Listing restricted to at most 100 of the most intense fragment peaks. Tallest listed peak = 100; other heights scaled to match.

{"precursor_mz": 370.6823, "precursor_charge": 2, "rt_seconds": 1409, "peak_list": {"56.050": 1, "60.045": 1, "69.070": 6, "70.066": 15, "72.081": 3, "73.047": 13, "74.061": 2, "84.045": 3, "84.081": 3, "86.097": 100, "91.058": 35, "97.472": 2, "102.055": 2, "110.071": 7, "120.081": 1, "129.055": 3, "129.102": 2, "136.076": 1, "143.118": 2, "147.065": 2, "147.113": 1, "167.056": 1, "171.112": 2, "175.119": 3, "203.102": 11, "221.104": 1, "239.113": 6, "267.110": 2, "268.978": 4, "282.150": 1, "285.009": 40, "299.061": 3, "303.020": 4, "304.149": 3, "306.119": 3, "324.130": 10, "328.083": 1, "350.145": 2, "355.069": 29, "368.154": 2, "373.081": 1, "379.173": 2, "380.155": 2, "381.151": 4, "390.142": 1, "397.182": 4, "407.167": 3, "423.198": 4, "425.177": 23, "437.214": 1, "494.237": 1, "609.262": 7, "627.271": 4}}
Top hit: IGEHTPS
Est. probability: 65%
Neutral mass: 739.350 Da
Peak identities:
86.097 immonium L/I
425.177 int. GEHT
70.066 immonium P
203.102 y2
324.130 int. GEH
110.071 immonium H
609.262 y6-H2O
239.113 int. HT
423.198 y4-H2O
627.271 y6
306.119 int. GEH-H2O
84.045 immonium E-H2O
304.149 y3
267.110 int. EH
74.061 immonium T
368.154 int. EHT
171.112 b2
102.055 immonium E
143.118 a2
350.145 int. EHT-H2O
437.214 b4
60.045 immonium S
221.104 y4²⁺

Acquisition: The sample was sourced from Mus musculus. Sample details: genotype: wild type. Protease for the digest: trypsin. Precursors were fragmented using HCD; instrument: Q Exactive Plus.